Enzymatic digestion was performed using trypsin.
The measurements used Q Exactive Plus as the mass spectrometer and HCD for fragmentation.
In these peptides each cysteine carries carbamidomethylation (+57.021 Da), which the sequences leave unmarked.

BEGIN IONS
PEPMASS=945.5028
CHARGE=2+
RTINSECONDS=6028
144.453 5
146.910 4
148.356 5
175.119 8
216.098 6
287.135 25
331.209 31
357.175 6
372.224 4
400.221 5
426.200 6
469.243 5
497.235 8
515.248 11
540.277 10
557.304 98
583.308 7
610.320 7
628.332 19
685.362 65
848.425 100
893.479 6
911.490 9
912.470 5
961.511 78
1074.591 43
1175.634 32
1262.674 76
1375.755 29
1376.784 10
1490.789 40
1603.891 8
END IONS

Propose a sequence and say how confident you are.
1. ASQLDLSTLLYQPEGVR (99%)

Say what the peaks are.
- y1 +R, 175.119
- y3 +GV, 331.209
- y5 +PE, 557.304
- y6 +Q, 685.362
- y7 +Y, 848.425
- y8 +L, 961.511
- y9 +L, 1074.591
- y10 +T, 1175.634
- y11 +S, 1262.674
- y12 +L, 1375.755
- y13 +D, 1490.789
- y14 +L, 1603.891
- b3 +ASQ, 287.135
- b4 +L, 400.221
- b5 +D, 515.248
- b6 +L, 628.332
- y5-NH3, 540.277
- b5-H2O, 497.235
- b6-H2O, 610.320
- b9-H2O, 911.490
- b9-NH3, 912.470
- a4, 372.224
- SQ internal, 216.098
- QLD internal, 357.175

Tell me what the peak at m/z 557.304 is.
The signal at m/z 557.304 is annotated y5: the last 5 residues (PEGVR), charge 1+.

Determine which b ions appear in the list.
b3, b4, b5 and b6.